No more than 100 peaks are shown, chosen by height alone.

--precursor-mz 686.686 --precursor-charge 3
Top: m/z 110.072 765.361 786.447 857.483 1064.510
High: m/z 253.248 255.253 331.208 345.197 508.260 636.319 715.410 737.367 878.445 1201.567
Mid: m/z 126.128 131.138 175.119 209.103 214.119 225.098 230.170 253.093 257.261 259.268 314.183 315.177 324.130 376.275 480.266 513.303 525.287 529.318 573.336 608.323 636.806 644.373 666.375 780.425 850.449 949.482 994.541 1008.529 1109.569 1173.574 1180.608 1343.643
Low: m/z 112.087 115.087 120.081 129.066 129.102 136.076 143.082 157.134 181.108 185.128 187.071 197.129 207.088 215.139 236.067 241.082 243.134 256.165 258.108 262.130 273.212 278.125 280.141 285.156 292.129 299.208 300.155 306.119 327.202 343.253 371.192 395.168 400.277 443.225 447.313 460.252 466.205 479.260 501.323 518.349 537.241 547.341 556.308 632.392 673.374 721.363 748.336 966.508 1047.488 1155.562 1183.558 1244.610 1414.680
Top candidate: [TMT6plex]-DYQEIADHAAAALEGVR
Reliability: 0.99
Alternative assignments: none found
PTMs: a TMT 6/10/11-plex tag on the N-terminus | Chemical formula: C86[13C]4H141N24[15N]O30 | Share of listed intensity explained: 79% | Observed mass: 2057.036 Da | Stretches of unproven order: G15-V16
Peaks accounted for: y1 at 175.119, y3 at 331.208, y4 at 460.252, y5 at 573.336, y6 at 644.373, y7 at 715.410, y8 at 786.447, y9 at 857.483, y10 at 994.541, y11 at 1109.569, y12 at 1180.608, b1 at 345.197, b2 at 508.260, b3 at 636.319, b4 at 765.361, b5 at 878.445, b6 at 949.482, b7 at 1064.510, b8 at 1201.567, b9 2+ at 636.806, b10 at 1343.643, b11 at 1414.680, y3-NH3 at 314.183, y4-NH3 at 443.225, y5-NH3 at 556.308, b4-NH3 at 748.336, b7-NH3 at 1047.488, b8-H2O at 1183.558, a2 at 480.266, a3 at 608.323, a4 at 737.367, a5 at 850.449, a8 at 1173.574, int(AA-CO) at 115.087, int(AA) at 143.082, int(IA-CO) at 157.134, int(HA-CO) at 181.108, int(IA) at 185.128, int(AD) at 187.071, int(HA) at 209.103, int(AAA) at 214.119, int(EI-CO) at 215.139, int(DH-CO) at 225.098, int(EI) at 243.134, int(DH) at 253.093, int(AAL) at 256.165, int(QE) at 258.108, int(HAA) at 280.141, int(AAAA) at 285.156, int(YQ) at 292.129, int(IAD) at 300.155, int(ADH) at 324.130, int(AAAL) at 327.202, int(QEI) at 371.192, int(ADHA) at 395.168, imm. H at 110.072, imm. R-NH3 at 112.087, imm. Y at 136.076, whole tag at 230.170, reporter ion at 126.128, reporter ion at 131.138

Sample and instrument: The biological material was derived from Lathyrus oleraceus subsp. oleraceus. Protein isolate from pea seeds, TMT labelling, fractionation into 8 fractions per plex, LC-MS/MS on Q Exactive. The sample: material: seed protein isolate. Protein cleavage by trypsin. Instrument used: Q Exactive.